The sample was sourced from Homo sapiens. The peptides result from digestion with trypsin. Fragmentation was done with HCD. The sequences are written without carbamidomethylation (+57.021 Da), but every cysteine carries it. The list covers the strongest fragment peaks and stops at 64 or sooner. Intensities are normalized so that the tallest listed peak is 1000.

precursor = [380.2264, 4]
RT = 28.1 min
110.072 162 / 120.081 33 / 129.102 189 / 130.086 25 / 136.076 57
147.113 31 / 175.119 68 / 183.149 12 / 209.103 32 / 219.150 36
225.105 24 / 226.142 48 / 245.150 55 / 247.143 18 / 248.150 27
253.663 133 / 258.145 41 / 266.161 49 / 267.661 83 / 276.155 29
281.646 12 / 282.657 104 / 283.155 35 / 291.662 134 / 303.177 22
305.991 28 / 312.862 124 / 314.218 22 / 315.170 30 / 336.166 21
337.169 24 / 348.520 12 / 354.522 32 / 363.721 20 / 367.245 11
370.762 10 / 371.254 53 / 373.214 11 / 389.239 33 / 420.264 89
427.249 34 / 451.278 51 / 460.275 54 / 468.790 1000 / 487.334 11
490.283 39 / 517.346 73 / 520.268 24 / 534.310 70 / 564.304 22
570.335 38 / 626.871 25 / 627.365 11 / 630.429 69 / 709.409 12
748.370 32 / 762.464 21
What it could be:
1. HKGKMPLRGPLQR - very high, 99%
PTMs: none
Calculated monoisotopic mass: 1516.8773 Da
Precursor mass error: -0.5 ppm
Bond coverage: 8 of 12
From protein: Protein MAK16 homolog (MAK16, Q9BXY0)
Taxon: Homo sapiens
Order taken from the database: H1-K2, G3-K4, G9-L11
Marked peaks: y(1) = 175.119, y(2) = 303.177, y(5) = 570.335, y(6)^2 = 363.721, y(7)^2 = 420.264, y(8)^2 = 468.790, y(8)^3 = 312.862, y(9)^2 = 534.310, y(11)^2 = 626.871, b(2) = 266.161, b(4) = 451.278, b(4)^2 = 226.142, b(5)^2 = 291.662, y(6)-17 = 709.409, y(8)-17^2 = 460.275, b(2)-18 = 248.150, b(5)-18 = 564.304, b(5)-18^2 = 282.657, internal KGK = 314.218, internal PLR = 367.245, imm H = 110.072